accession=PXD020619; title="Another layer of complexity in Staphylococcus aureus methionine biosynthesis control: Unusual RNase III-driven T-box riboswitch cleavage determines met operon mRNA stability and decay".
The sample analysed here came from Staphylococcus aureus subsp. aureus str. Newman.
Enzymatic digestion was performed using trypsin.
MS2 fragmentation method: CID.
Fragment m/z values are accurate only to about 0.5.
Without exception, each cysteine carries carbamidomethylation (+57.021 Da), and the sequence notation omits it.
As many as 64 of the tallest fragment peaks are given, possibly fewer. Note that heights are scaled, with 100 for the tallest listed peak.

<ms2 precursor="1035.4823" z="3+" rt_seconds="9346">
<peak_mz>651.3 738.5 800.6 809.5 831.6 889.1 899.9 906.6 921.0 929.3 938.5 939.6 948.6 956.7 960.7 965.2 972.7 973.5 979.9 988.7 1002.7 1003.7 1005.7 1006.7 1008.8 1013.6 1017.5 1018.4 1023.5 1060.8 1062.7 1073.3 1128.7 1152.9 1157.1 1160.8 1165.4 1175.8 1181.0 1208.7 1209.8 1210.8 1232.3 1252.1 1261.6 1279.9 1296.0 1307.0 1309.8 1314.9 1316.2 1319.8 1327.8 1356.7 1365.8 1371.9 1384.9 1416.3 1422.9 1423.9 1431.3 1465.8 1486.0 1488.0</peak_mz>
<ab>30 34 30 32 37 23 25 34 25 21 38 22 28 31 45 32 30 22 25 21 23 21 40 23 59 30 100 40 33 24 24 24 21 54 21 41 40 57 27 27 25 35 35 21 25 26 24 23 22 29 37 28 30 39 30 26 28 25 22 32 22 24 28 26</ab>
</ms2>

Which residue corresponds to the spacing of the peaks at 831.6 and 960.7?
The difference is 129.1, which corresponds to glutamate (E), residue mass 129.0.

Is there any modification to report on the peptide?
No, nothing to report.

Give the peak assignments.
831.6 y7, 960.7 y8 +E, 1160.8 y10 +SL, 1422.9 y12 +FD, 1232.3 y21^2, 800.6 b7, 1060.8 b9 +PY, 1319.8 b11 +CV, 1073.3 b18^2, 1252.1 b21^2 +EDN, 1316.2 b22^2 +Q, 1365.8 b23^2 +V, 1416.3 b24^2 +T, 1279.9 y22-18^2, 1128.7 b19-18^2, 1465.8 b25^2 or y25-18^2

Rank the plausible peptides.
RQDEIGTPYCVTFDFDSLEDNQVTVR
Posterior probability: 99%

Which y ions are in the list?
y7, y8, y10, y12 and y21.

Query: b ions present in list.
b7, b9, b11, b18, b21, b22, b23 and b24.

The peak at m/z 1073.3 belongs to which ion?
m/z 1073.3 = b18^2; the first 18 residues (RQDEIGTPYCVTFDFDSL), charge 2+.

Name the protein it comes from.
Glycine--tRNA ligase (glyQS, A6QHA8), residues 413 to 438.